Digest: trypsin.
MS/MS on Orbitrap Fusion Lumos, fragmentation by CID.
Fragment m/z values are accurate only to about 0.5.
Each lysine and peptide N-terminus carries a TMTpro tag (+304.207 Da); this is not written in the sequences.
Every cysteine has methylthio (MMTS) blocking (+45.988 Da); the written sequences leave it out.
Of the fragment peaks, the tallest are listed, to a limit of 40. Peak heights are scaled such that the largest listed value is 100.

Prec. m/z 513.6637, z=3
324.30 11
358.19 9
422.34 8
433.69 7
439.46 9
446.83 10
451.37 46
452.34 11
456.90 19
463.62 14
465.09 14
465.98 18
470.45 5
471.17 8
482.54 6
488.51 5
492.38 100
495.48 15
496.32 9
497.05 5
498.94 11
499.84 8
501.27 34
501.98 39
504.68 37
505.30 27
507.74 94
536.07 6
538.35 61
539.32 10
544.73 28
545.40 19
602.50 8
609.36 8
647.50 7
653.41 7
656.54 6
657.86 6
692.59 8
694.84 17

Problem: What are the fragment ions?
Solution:
| m/z | ion |
|---|---|
| 492.38 | b7-18^2+ |
| 507.74 | prec-18^3+ |
| 538.35 | y2 |
| 451.37 | y1 |
| 504.68 | y7^2+ |
| 501.27 | b7^2+ |
| 456.90 | b6-18^2+ |
| 465.98 | b6^2+ |
| 452.34 | y1 iso1 |
| 539.32 | y2 iso1 |
| 358.19 | b4^2+ |
| 422.34 | b5^2+ |
| 609.36 | y3 |
| 602.50 | b3 |

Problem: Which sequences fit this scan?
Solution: LLALQSASK - near certain, 99%